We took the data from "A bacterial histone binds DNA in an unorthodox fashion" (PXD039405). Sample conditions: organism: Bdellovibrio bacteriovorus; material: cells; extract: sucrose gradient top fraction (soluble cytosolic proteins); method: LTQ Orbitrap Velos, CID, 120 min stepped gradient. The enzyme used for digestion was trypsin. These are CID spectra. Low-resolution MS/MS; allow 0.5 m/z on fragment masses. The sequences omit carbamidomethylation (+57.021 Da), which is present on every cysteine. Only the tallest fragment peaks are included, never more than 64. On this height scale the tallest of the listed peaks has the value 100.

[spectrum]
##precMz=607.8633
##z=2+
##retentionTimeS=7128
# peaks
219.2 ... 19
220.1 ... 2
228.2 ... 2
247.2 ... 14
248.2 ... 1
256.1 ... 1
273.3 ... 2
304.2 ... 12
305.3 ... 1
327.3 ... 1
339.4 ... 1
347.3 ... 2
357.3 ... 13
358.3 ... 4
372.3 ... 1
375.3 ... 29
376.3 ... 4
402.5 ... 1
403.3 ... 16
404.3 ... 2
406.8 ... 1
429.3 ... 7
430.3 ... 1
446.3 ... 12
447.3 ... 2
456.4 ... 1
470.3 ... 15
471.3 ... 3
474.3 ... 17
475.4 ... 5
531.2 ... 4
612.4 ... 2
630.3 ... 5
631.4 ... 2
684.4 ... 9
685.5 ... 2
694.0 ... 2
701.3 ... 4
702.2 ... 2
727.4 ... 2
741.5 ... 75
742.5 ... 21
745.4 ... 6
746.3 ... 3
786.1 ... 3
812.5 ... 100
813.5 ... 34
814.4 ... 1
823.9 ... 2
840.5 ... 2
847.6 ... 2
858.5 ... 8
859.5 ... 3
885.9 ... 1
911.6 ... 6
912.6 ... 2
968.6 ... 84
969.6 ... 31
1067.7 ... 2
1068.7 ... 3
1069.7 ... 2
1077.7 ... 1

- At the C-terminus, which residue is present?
  K, lysine.

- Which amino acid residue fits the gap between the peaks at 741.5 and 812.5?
  Difference 71.0, in line with alanine (A) (residue mass 71.0).

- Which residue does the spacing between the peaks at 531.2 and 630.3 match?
  gap=99.1; residue=valine (V); residue mass=99.1

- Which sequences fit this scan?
  FVGVAGVDLPLK
Est. probability: 99%
Also possible: n/a

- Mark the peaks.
  y3 at 357.3, y4 at 470.3, y6 at 684.4, y7 at 741.5, y8 at 812.5, y9 at 911.6, y10 at 968.6, b2 at 247.2, b3 at 304.2, b4 at 403.3, b5 at 474.3, b6 at 531.2, b7 at 630.3, b8 at 745.4, b9 at 858.5, b11 at 1068.7, a2 at 219.2, a4 at 375.3, a5 at 446.3, y3 iso1 at 358.3, b4 iso1 at 404.3, y4 iso1 at 471.3, b5 iso1 at 475.4, b7 iso1 at 631.4, y6 iso1 at 685.5, y7 iso1 at 742.5, b8 iso1 at 746.3, y8 iso1 at 813.5, b9 iso1 at 859.5, y9 iso1 at 912.6, y10 iso1 at 969.6, b11 iso1 at 1069.7